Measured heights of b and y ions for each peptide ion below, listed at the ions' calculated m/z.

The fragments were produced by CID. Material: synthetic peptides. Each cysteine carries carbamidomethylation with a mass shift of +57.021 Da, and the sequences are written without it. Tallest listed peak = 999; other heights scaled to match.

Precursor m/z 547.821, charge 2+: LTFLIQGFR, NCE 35
x=175.119 y=76 <y1>
x=215.139 y=224 <b2>
x=254.137 y=7 <y4^2+>
x=322.187 y=131 <y2>
x=362.207 y=142 <b3>
x=367.221 y=12 <y6^2+>
x=379.209 y=608 <y3>
x=440.756 y=576 <y7^2+>
x=475.292 y=352 <b4>
x=491.279 y=164 <y8^2+>
x=507.267 y=736 <y4>
x=588.376 y=367 <b5>
x=620.352 y=898 <y5>
x=716.434 y=353 <b6>
x=733.436 y=427 <y6>
x=773.456 y=66 <b7>
x=880.504 y=999 <y7>
x=920.524 y=107 <b8>
x=981.552 y=67 <y8>

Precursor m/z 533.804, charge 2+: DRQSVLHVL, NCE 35
x=231.170 y=24 <y2>
x=244.117 y=1 <b4^2+>
x=272.135 y=4 <b2>
x=290.694 y=1 <y5^2+>
x=350.193 y=13 <b6^2+>
x=368.229 y=50 <y3>
x=400.194 y=2 <b3>
x=418.722 y=999 <b7^2+>
x=468.257 y=918 <b8^2+>
x=476.290 y=180 <y8^2+>
x=481.313 y=34 <y4>
x=487.226 y=4 <b4>
x=580.382 y=3 <y5>
x=586.294 y=48 <b5>
x=667.414 y=3 <y6>
x=699.378 y=198 <b6>
x=795.472 y=6 <y7>
x=836.437 y=89 <b7>
x=935.506 y=1 <b8>

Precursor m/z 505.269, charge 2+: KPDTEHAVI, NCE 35
x=226.155 y=21 <b2>
x=231.170 y=43 <y2>
x=286.140 y=1 <b5^2+>
x=302.207 y=4 <y3>
x=335.182 y=1 <y6^2+>
x=341.182 y=23 <b3>
x=354.669 y=120 <b6^2+>
x=390.188 y=649 <b7^2+>
x=439.266 y=15 <y4>
x=439.722 y=999 <b8^2+>
x=441.222 y=14 <y8^2+>
x=442.230 y=6 <b4>
x=568.309 y=2 <y5>
x=571.272 y=17 <b5>
x=669.357 y=14 <y6>
x=708.331 y=48 <b6>
x=779.368 y=122 <b7>
x=784.384 y=22 <y7>
x=878.437 y=16 <b8>
x=881.436 y=34 <y8>

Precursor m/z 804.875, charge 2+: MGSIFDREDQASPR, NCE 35
x=272.172 y=49 <y2>
x=276.101 y=29 <b3>
x=359.204 y=84 <y3>
x=389.185 y=18 <b4>
x=404.195 y=19 <b7^2+>
x=430.241 y=64 <y4>
x=479.739 y=714 <y8^2+>
x=526.229 y=31 <b9^2+>
x=536.254 y=46 <b5>
x=537.252 y=33 <y9^2+>
x=558.299 y=838 <y5>
x=590.259 y=57 <b10^2+>
x=610.786 y=39 <y10^2+>
x=651.281 y=116 <b6>
x=667.328 y=85 <y11^2+>
x=673.326 y=220 <y6>
x=710.844 y=110 <y12^2+>
x=739.355 y=56 <y13^2+>
x=807.382 y=5 <b7>
x=936.424 y=81 <b8>
x=958.470 y=203 <y8>
x=1051.451 y=999 <b9>
x=1073.497 y=83 <y9>
x=1179.510 y=29 <b10>
x=1220.565 y=15 <y10>
x=1250.547 y=70 <b11>
x=1333.650 y=9 <y11>
x=1337.579 y=120 <b12>
x=1420.682 y=2 <y12>
x=1434.632 y=48 <b13>

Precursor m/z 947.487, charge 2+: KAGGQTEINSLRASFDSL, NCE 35
x=314.182 y=9 <b4>
x=334.161 y=3 <y3>
x=442.241 y=14 <b5>
x=450.233 y=1 <b9^2+>
x=481.229 y=7 <y4>
x=498.261 y=3 <y9^2+>
x=543.289 y=20 <b6>
x=550.291 y=8 <b11^2+>
x=555.283 y=9 <y10^2+>
x=568.261 y=13 <y5>
x=628.341 y=30 <b12^2+>
x=639.298 y=20 <y6>
x=663.860 y=19 <b13^2+>
x=672.331 y=55 <b7>
x=676.346 y=4 <y12^2+>
x=707.376 y=46 <b14^2+>
x=780.910 y=58 <b15^2+>
x=785.415 y=54 <b8>
x=790.899 y=7 <y14^2+>
x=795.400 y=102 <y7>
x=819.410 y=8 <y15^2+>
x=838.424 y=999 <b16^2+>
x=847.921 y=20 <y16^2+>
x=881.940 y=82 <b17^2+>
x=883.439 y=49 <y17^2+>
x=899.458 y=39 <b9>
x=908.484 y=49 <y8>
x=986.490 y=17 <b10>
x=995.516 y=87 <y9>
x=1099.574 y=47 <b11>
x=1109.559 y=192 <y10>
x=1222.643 y=175 <y11>
x=1255.675 y=39 <b12>
x=1326.712 y=15 <b13>
x=1351.685 y=83 <y12>
x=1413.745 y=8 <b14>
x=1452.733 y=85 <y13>
x=1560.813 y=2 <b15>
x=1580.792 y=9 <y14>
x=1637.813 y=19 <y15>
x=1675.840 y=1 <b16>
x=1694.834 y=55 <y16>
x=1765.871 y=46 <y17>

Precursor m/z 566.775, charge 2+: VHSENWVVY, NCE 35
x=182.081 y=196 <y1>
x=227.108 y=1 <b4^2+>
x=237.135 y=11 <b2>
x=281.150 y=274 <y2>
x=284.130 y=2 <b5^2+>
x=324.167 y=2 <b3>
x=377.169 y=8 <b6^2+>
x=380.218 y=26 <y3>
x=426.704 y=295 <b7^2+>
x=453.209 y=16 <b4>
x=476.238 y=999 <b8^2+>
x=517.241 y=4 <y8^2+>
x=566.297 y=1 <y4>
x=567.252 y=2 <b5>
x=680.340 y=3 <y5>
x=753.331 y=94 <b6>
x=809.383 y=1 <y6>
x=852.400 y=637 <b7>
x=896.415 y=4 <y7>
x=951.468 y=657 <b8>
x=1033.474 y=1 <y8>

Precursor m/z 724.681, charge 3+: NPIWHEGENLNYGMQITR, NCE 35
x=212.103 y=6 <b2>
x=259.158 y=18 <y4^2+>
x=276.167 y=104 <y2>
x=324.666 y=44 <b5^2+>
x=324.679 y=44 <y5^2+>
x=325.187 y=87 <b3>
x=353.189 y=12 <y6^2+>
x=389.188 y=141 <b6^2+>
x=389.251 y=141 <y3>
x=417.698 y=24 <b7^2+>
x=434.721 y=83 <y7^2+>
x=482.220 y=77 <b8^2+>
x=491.742 y=68 <y8^2+>
x=511.266 y=51 <b4>
x=517.309 y=290 <y4>
x=539.241 y=204 <b9^2+>
x=548.284 y=122 <y9^2+>
x=595.783 y=492 <b10^2+>
x=605.306 y=41 <y10^2+>
x=648.325 y=237 <b5>
x=648.350 y=237 <y5>
x=652.805 y=445 <b11^2+>
x=698.338 y=95 <y12^2+>
x=705.371 y=999 <y6>
x=734.336 y=153 <b12^2+>
x=762.847 y=121 <b13^2+>
x=762.859 y=121 <y13^2+>
x=777.368 y=64 <b6>
x=828.367 y=130 <b14^2+>
x=831.389 y=68 <y14^2+>
x=834.389 y=27 <b7>
x=868.435 y=505 <y7>
x=892.396 y=154 <b15^2+>
x=924.428 y=567 <y15^2+>
x=948.939 y=279 <b16^2+>
x=963.432 y=252 <b8>
x=980.970 y=162 <y16^2+>
x=982.477 y=494 <y8>
x=999.462 y=77 <b17^2+>
x=1029.497 y=28 <y17^2+>
x=1077.475 y=117 <b9>
x=1095.562 y=39 <y9>
x=1190.559 y=115 <b10>
x=1209.604 y=15 <y10>
x=1304.602 y=50 <b11>
x=1467.665 y=4 <b12>
x=1524.687 y=7 <b13>
x=1524.711 y=7 <y13>

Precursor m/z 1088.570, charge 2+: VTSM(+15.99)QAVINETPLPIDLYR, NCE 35
x=338.182 y=25 <y2>
x=435.191 y=13 <b4>
x=451.266 y=100 <y3>
x=544.311 y=1 <y9^2+>
x=563.249 y=19 <b5>
x=566.293 y=171 <y4>
x=634.286 y=81 <b6>
x=679.377 y=13 <y5>
x=722.396 y=5 <y12^2+>
x=733.355 y=180 <b7>
x=776.430 y=957 <y6>
x=807.448 y=2 <y14^2+>
x=846.439 y=245 <b8>
x=871.478 y=16 <y15^2+>
x=889.514 y=64 <y7>
x=944.995 y=33 <y16^2+>
x=960.482 y=76 <b9>
x=986.567 y=999 <y8>
x=988.512 y=157 <y17^2+>
x=1039.035 y=12 <y18^2+>
x=1087.615 y=3 <y9>
x=1190.572 y=291 <b11>
x=1216.657 y=189 <y10>
x=1287.625 y=15 <b12>
x=1330.700 y=771 <y11>
x=1400.709 y=342 <b13>
x=1443.784 y=532 <y12>
x=1497.762 y=4 <b14>
x=1542.853 y=167 <y13>
x=1610.846 y=89 <b15>
x=1613.890 y=69 <y14>
x=1725.873 y=34 <b16>
x=1741.948 y=25 <y15>
x=1838.957 y=46 <b17>
x=1888.984 y=1 <y16>
x=1976.016 y=1 <y17>